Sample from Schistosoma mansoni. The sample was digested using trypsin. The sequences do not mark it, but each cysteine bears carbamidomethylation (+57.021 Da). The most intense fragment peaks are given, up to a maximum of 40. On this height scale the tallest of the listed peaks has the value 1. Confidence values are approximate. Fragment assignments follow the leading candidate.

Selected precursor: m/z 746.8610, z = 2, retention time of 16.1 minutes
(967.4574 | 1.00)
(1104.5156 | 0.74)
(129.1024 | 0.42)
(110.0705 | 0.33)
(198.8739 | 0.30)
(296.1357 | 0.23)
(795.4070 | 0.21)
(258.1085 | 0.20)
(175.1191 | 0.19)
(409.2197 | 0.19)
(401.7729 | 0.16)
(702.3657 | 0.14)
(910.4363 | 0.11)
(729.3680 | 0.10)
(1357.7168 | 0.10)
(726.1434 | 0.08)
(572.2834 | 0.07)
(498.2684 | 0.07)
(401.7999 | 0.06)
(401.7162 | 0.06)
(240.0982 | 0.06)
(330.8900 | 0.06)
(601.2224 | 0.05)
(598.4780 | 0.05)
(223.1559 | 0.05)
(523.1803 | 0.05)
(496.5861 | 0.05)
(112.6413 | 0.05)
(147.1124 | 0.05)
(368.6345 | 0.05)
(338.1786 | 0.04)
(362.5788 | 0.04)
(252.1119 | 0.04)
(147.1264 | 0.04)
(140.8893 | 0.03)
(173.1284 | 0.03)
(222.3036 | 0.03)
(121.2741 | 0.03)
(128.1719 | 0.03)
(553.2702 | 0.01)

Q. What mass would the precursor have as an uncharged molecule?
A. 1491.707 Da; that is (m/z − 1.00728) times 2.

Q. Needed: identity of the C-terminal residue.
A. Arginine [R].

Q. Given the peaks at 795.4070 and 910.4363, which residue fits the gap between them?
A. It works out to 115.0293, which fits aspartate (D) (residue mass 115.0269).

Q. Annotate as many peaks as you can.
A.
ion	m/z
y1 +R	175.1191
y4 +QYS	553.2702
y6 +KN	795.4070
y7 +D	910.4363
y8 +G	967.4574
y9 +H	1104.5156
b3-H2O	258.1085
imm(H)	110.0705

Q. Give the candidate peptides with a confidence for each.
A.
1) STSIHGDKNQYSR - 99%

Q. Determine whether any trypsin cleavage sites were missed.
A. Missed sites: 1, after K8.

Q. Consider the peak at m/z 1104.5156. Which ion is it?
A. At m/z 1104.5156 the ion is y9, which denotes the last 9 residues (HGDKNQYSR), charge 1+.

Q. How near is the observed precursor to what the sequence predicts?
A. Expected m/z 746.8606; deviation +0.6 ppm.